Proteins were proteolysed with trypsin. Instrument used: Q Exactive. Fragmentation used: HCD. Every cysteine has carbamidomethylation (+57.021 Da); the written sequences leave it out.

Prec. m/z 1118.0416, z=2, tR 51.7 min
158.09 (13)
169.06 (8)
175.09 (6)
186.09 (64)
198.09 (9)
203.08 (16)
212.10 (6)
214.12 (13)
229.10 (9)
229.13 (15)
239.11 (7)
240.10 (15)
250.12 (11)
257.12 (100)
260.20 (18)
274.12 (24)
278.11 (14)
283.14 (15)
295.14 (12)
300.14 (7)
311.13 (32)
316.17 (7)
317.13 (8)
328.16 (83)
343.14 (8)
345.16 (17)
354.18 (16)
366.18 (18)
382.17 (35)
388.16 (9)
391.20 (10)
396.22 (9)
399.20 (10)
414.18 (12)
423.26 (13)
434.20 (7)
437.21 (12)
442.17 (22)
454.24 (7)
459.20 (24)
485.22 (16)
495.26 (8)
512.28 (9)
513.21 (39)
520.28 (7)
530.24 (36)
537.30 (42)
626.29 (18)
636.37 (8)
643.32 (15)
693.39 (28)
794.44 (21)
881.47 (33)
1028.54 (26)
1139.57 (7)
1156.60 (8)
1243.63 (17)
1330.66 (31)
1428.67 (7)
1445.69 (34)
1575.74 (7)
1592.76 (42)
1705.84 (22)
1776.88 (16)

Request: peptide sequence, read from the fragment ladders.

The precursor is at m/z 1118.0416, its charge is 2+, and its neutral mass is 2234.069 Da.

y series, C-terminal end first, starting from the mass of water plus a proton (19.018):
y2 260.20: +241.18 = perhaps K + L/I (order unknown)
y3 423.26: +163.06 = Y
y4 537.30: +114.04 = N
y5 636.37: +99.07 = V
y6 693.39: +57.02 = G
y7 794.44: +101.05 = T
y8 881.47: +87.03 = S
y9 1028.54: +147.07 = F
y10 1156.60: +128.06 = Q
y11 1243.63: +87.03 = S
y12 1330.66: +87.03 = S
y13 1445.69: +115.03 = D
y14 1592.76: +147.07 = F
y15 1705.84: +113.08 = L/I
y16 1776.88: +71.04 = A
End of the y ladder to MH+: 458.20 = an open gap

With a proton (1.007) as the starting point, the b ladder from the N-terminus reads:
b2 186.09: +185.08 = perhaps A + N, or G + Q (order unknown)
b3 257.12: +71.03 = A
b4 328.16: +71.04 = A
b5 459.20: +131.04 = M
b6 530.24: +71.04 = A
b7 643.32: +113.08 = L/I

Together the steps give <gap 185.08>AAMALFDSSQFSTGVNY<gap 241.18>, with each open stretch written as its mass. Leu and Ile weigh the same, so both are written L.

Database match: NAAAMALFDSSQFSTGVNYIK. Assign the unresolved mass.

Gap 185.08 -> NA (185.080)
Gap 241.18 -> IK (241.179)
The peptide's calculated mass is 2234.068 Da.

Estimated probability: 0.99
Fragment ions:
| m/z | ion |
|---|---|
| 257.12 | b3 |
| 328.16 | b4 |
| 186.09 | b2 |
| 537.30 | y4 |
| 1592.76 | y14 |
| 513.21 | b6-NH3 |
| 530.24 | b6 |
| 1445.69 | y13 |
| 881.47 | y8 |
| 311.13 | b4-NH3 |
| 1330.66 | y12 |
| 693.39 | y6 |
| 1028.54 | y9 |
| 459.20 | b5 |
| 274.12 | int AAM |
| 442.17 | b5-NH3 |
| 1705.84 | y15 |
| 794.44 | y7 |
| 626.29 | b7-NH3 |
| 260.20 | y2 |
| 1243.63 | y11 |
| 345.16 | int AAAM |
| 1776.88 | y16 |
| 203.08 | int AM |
| 643.32 | b7 |
| 229.13 | a3 |
| 240.10 | b3-NH3 |
| 278.11 | int NY |
| 423.26 | y3 |
| 158.09 | a2 |
| 214.12 | int VN |
| 250.12 | int NY-CO |
| 391.20 | int NYI |
| 169.06 | b2-NH3 |
| 636.37 | y5 |
| 1156.60 | y10 |
| 1575.74 | y14-NH3 |
| 520.28 | y4-NH3 |
| 1428.67 | y13-NH3 |
| 1139.57 | y10-NH3 |
| 434.20 | int GVNY |
| 239.11 | b3-H2O |
| 316.17 | int MAL |
| 175.09 | int AM-CO |